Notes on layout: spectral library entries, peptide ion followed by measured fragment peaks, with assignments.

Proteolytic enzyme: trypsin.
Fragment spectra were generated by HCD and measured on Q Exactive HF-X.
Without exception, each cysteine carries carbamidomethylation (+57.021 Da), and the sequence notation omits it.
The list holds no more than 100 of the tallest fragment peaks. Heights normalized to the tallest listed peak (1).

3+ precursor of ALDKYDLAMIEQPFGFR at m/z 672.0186
101.073;0.08 = immonium Q
102.057;0.05 = immonium E
104.055;0.31 = immonium M
120.083;0.09 = immonium F
129.068;0.06
129.104;0.08
136.077;0.10 = immonium Y
143.120;0.02
147.078;0.02
147.115;0.03
157.136;0.08 = a2
159.093;0.05
171.115;0.09
173.131;0.03
175.121;0.11 = y1
185.131;0.05 = b2
199.110;0.06
199.183;0.05
201.126;0.04
203.088;0.02 = int(AM)
215.142;0.06 = int(IE-CO)
217.139;0.14 = int(MI-CO)
227.179;0.03
240.101;0.12 = int(EQ-H2O)
242.153;0.02
243.137;0.10 = int(IE)
244.133;0.03 = int(DK)
245.134;0.07 = int(MI)
254.153;0.02
258.111;0.06 = int(EQ)
270.183;0.03
288.207;0.05
300.160;0.04 = b3
312.173;0.18 = y5^2
314.141;0.03
322.192;0.02 = y2
362.186;0.02 = y3-NH3
367.198;0.09
371.197;0.04 = int(IEQ)
374.179;0.02 = int(MIE)
379.213;0.13 = y3
396.222;0.02
415.187;0.03
428.255;0.02 = b4
445.742;0.03 = b8^2
463.225;0.03 = int(YDLA)
466.247;0.03
511.263;0.02 = b9^2
516.326;0.02
526.284;0.12 = y4
562.253;0.02
573.309;0.03 = b5-H2O
591.322;0.06 = b5
597.284;0.03
606.313;0.07 = y5-NH3
621.310;0.03
623.338;1.00 = y5
635.312;0.02
662.841;0.02
663.348;0.02
668.326;0.10
679.389;0.05
706.350;0.11 = b6
722.361;0.04
733.387;0.05
734.375;0.12 = y6-NH3
751.398;0.31 = y6
777.391;0.02
781.414;0.06
791.436;0.02 = a7
808.446;0.02
809.452;0.03
819.435;0.12 = b7
834.418;0.04
837.391;0.06
845.419;0.03
862.432;0.07 = y7-H2O
863.421;0.08 = y7-NH3
865.460;0.04
872.471;0.02 = b8-H2O
880.442;0.41 = y7
890.473;0.39 = b8
922.524;0.02
923.532;0.02
928.482;0.06
933.482;0.03
950.477;0.02
976.509;0.03 = y8-NH3
993.526;0.17 = y8
1003.521;0.03
1004.512;0.04
1021.515;0.37 = b9
1043.510;0.05
1075.570;0.02
1124.572;0.06 = y9
1134.599;0.05 = b10
1142.645;0.02
1144.558;0.06
1154.549;0.02
1229.672;0.02
Conf.: 99%